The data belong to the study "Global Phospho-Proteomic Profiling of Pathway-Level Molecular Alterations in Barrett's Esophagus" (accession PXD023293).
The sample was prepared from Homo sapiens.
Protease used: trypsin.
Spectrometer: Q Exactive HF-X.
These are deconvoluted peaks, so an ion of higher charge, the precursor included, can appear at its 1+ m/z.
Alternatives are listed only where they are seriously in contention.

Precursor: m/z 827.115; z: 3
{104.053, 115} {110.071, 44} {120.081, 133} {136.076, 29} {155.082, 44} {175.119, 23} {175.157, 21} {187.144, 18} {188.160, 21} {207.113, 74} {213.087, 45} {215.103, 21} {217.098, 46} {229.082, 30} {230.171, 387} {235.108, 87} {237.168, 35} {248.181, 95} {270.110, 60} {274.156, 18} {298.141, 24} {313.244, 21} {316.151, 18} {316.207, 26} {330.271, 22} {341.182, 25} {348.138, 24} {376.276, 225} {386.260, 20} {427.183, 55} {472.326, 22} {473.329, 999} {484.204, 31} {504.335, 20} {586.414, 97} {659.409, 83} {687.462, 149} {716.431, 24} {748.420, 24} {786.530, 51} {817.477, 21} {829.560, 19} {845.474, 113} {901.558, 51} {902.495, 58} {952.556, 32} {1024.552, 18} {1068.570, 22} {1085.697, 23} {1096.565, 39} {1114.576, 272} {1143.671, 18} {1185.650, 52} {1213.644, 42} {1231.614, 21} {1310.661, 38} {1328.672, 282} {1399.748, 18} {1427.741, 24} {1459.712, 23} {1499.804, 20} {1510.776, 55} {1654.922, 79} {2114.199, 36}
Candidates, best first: {"FSMPGFK[+229.1629]GEGPDVDVTLPK[+229.1629]": "99%"}
Modified residues: a TMT 6/10/11-plex tag on K7 and a TMT 6/10/11-plex tag on K19
Chemical formula: C108[13C]8H181N23[15N]2O32S
Theoretical neutral mass: 2478.3234 Da
Intensity explained: 64%
Organism: Homo sapiens
Neutral mass: 2478.323 Da
Stretches of unproven order: F1-S2, P4-K7, G8-V13
Interpreted peaks: 104.05 [imm(M)]; 120.08 [imm(F)]; 155.08 [int. PG]; 207.11 [a(2)]; 213.09 [int. PD]; 215.10 [int. DV]; 217.10 [b(2)-H2O]; 230.17 [cleaved tag]; 235.11 [b(2)]; 237.17 [y(2)(2+)]; 270.11 [int. GPD]; 298.14 [int. DVT-H2O]; 316.15 [int. DVT]; 348.14 [b(3)-H2O]; 376.28 [y(1)]; 427.18 [int. PDVD]; 473.33 [y(2)]; 586.41 [y(3)]; 659.41 [int. PGFK[+229.1629]]; 687.46 [y(4)]; 716.43 [int. PGFK[+229.1629]G]; 786.53 [y(5)]; 845.47 [int. PGFK[+229.1629]GE]; 901.56 [y(6)]; 1024.55 [b(7)]; 2114.20 [y(16)]